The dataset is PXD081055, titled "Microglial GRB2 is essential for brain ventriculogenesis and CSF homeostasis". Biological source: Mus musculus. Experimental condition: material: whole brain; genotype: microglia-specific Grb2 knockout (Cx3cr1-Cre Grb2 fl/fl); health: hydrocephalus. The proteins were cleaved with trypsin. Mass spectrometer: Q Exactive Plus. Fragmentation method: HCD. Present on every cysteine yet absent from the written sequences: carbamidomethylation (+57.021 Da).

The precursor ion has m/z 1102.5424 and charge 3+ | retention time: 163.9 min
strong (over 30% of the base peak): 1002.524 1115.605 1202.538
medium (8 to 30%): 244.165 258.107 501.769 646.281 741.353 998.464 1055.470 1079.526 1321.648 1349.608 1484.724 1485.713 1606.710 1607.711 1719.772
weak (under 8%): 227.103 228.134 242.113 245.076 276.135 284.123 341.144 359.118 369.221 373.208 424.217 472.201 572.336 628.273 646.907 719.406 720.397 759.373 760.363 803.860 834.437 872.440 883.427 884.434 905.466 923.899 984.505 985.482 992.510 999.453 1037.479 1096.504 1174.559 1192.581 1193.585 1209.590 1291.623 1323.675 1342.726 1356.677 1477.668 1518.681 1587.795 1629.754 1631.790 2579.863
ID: VFVHGDDLDGFFQEIDENILPADFGGTLPK (confident)
Modified residues: none | Elemental formula: C152H221N35O48 | Calculated monoisotopic mass: 3304.5928 Da | Bonds covered: 16 of 29 | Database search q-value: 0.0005 | Observed mass: 3304.605 Da
Fragment matches:
internal NI 228.134
y2 244.165
internal DE 245.076
internal QE 258.107
internal FQ 276.135
internal PAD 284.123
internal DEN 359.118
internal IDEN 472.201
y10++ 501.769
y6 572.336
y7 719.406
b14++ 803.860
y8 834.437
b8 883.427
b8 M+1 884.434
y9 905.466
y10-H2O 984.505
y10-NH3 985.482
b9 998.464
y10 1002.524
b10-H2O 1037.479
b10 1055.470
y11 1115.605
b11 1202.538
y13 1342.726
b12 1349.608
b13 1477.668
b14 1606.710
b14 M+1 1607.711
b15 1719.772